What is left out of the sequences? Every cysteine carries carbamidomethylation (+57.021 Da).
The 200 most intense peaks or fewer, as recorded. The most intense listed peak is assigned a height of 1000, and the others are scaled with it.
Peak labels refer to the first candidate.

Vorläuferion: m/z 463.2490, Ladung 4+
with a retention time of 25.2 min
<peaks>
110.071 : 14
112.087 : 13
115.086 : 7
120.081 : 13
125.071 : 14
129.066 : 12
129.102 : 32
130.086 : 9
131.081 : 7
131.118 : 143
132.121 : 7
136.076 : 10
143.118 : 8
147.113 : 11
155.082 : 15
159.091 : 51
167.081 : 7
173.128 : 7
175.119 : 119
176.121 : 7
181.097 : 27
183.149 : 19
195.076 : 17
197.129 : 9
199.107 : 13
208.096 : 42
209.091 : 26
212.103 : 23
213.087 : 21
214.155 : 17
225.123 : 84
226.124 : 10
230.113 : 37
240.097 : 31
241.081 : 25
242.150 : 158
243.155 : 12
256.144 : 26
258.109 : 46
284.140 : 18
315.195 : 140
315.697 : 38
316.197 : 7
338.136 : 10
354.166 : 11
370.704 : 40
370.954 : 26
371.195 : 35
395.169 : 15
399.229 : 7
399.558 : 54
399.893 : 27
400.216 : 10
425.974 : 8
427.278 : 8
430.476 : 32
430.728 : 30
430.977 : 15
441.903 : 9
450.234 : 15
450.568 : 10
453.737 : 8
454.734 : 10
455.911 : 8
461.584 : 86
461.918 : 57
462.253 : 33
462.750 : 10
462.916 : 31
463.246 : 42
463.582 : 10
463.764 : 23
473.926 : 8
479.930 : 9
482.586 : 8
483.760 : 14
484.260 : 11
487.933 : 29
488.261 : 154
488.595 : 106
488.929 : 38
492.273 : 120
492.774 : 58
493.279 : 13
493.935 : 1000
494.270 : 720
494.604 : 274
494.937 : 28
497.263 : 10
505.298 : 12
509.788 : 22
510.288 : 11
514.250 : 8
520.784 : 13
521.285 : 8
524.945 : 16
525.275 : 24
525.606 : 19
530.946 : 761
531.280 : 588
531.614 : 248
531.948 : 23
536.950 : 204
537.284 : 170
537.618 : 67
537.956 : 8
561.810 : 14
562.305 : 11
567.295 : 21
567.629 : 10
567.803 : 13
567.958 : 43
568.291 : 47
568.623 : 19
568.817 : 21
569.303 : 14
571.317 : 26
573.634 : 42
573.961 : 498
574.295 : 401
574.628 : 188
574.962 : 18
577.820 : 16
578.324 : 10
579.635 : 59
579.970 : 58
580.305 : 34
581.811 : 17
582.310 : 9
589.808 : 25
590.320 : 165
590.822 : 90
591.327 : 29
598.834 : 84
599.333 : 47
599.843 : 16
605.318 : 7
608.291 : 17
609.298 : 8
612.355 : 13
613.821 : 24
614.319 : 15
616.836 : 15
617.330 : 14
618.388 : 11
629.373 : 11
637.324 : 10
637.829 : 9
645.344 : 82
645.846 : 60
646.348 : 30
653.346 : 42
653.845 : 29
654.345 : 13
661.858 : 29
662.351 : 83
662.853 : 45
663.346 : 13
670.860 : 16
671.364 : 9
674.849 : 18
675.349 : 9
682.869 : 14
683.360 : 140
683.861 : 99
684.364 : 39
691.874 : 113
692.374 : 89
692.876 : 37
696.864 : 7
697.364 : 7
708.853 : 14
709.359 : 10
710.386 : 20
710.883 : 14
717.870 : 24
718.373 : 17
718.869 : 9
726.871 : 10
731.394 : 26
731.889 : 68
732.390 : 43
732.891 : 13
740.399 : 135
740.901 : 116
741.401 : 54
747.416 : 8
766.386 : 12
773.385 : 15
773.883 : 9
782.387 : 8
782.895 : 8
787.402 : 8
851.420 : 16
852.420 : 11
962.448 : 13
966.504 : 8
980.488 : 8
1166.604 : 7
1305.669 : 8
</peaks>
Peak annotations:
175.119: y1 +R
315.195: y5(2+)
492.273: y8(2+) +PQE
598.834: y10(2+) +GR
399.558: y10(3+)
691.874: y11(2+) +W
461.584: y11(3+)
740.399: y12(2+) +P
493.935: y12(3+)
370.704: y12(4+)
536.950: y13(3+) +E
579.635: y14(3+) +Q
242.150: b2 +LQ
371.195: b3 +E
427.278: y3-17
612.355: y5-17
966.504: y8-17
483.760: y8-17(2+)
561.810: y9-17(2+)
590.320: y10-17(2+)
682.869: y11-18(2+)
683.360: y11-17(2+)
731.394: y12-18(2+)
731.889: y12-17(2+)
225.123: b2-17
354.166: b3-17
450.234: b4-18
214.155: a2
463.246: p(4+)
617.330: p(3+)
230.113: int(QE-28)
240.097: int(QE-18)
256.144: int(PW-28)
258.109: int(QE)
284.140: int(PW)
497.263: int(PWGR)
112.087: R-17 immonium
159.091: W immonium
176.121: y1 13C
226.124: b2-17 13C
243.155: b2 13C
315.697: y5(2+) 13C
316.197: y5(2+) 13C2
370.954: y12(4+) 13C
399.893: y10(3+) 13C
461.918: y11(3+) 13C
462.253: y11(3+) 13C2
484.260: y8-17(2+) 13C
492.774: y8(2+) 13C
493.279: y8(2+) 13C2
494.270: y12(3+) 13C
494.604: y12(3+) 13C2
494.937: y12(3+) 13C3
537.284: y13(3+) 13C
537.618: y13(3+) 13C2
537.956: y13(3+) 13C3
579.970: y14(3+) 13C
580.305: y14(3+) 13C2
590.822: y10-17(2+) 13C
591.327: y10-17(2+) 13C2
599.333: y10(2+) 13C
683.861: y11-17(2+) 13C
684.364: y11-17(2+) 13C2
692.374: y11(2+) 13C
692.876: y11(2+) 13C2
732.390: y12-17(2+) 13C
732.891: y12-17(2+) 13C2
740.901: y12(2+) 13C
741.401: y12(2+) 13C2
Leading candidate: LQEPWGRPQEGQLRR [0.99]
Formula: C80H128N28O23; Monoisotopic mass: 1848.9707 Da; Precursor error: -2.1 ppm; Share of listed intensity explained: 52%; Neutral mass: 1848.967 Da

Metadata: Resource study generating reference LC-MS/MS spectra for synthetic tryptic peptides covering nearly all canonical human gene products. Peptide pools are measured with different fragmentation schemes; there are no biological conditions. The sample: run type: standard. Fragmentation type: HCD. These are synthetic peptides, not a digest.